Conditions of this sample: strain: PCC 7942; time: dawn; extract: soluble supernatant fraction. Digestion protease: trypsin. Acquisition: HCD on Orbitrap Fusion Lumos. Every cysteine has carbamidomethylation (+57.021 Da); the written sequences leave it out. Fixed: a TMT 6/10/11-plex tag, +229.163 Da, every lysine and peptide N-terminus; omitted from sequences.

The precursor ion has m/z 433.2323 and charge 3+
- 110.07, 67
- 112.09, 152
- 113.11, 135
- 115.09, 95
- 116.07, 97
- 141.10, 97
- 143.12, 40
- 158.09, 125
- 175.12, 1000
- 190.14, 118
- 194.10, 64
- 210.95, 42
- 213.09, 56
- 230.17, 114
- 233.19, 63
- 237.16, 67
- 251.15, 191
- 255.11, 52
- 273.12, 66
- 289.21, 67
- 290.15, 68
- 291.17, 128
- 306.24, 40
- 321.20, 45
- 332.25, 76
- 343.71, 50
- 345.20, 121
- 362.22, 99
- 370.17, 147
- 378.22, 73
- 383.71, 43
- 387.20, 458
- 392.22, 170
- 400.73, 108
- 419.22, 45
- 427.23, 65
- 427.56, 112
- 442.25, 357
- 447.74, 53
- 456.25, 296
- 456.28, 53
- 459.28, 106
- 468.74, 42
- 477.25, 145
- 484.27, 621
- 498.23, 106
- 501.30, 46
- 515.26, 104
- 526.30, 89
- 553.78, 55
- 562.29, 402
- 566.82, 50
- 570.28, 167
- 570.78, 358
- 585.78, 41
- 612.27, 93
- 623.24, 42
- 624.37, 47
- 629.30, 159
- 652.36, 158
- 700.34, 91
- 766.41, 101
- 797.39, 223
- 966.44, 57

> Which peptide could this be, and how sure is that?
DRPANQPDR [99%]

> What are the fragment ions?
- y1, 175.12
- b2-NH3, 484.27
- y3, 387.20
- b8^2+, 562.29
- b6^2+, 456.25
- y7, 797.39
- b2^2+, 251.15
- b5^2+, 392.22
- y5, 629.30
- b4-NH3, 652.36
- imm R-NH3, 112.09
- y3-NH3, 370.17
- y8^2+, 477.25
- b3-NH3^2+, 291.17
- y1-NH3, 158.09
- b1, 345.20
- cleaved tag, 230.17
- p-NH3^3+, 427.56
- y4-NH3, 498.23
- y4, 515.26
- b5-NH3, 766.41
- y5-NH3, 612.27
- y6, 700.34
- y2, 290.15
- y2-NH3, 273.12
- p-H2O^3+, 427.23
- y3^2+, 194.10
- internal PD, 213.09
- b8-NH3^2+, 553.78
- b6-NH3^2+, 447.74
- b2, 501.30
- b5-NH3^2+, 383.71
- y8-NH3^2+, 468.74

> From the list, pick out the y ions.
y1, y2, y3, y4, y5, y6, y7 and y8.

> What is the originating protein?
peptidoglycan lytic exotransglycosylase (Synpcc7942_0392, Q31R95), residues 92 to 100; number of other genes with the same peptide: 1.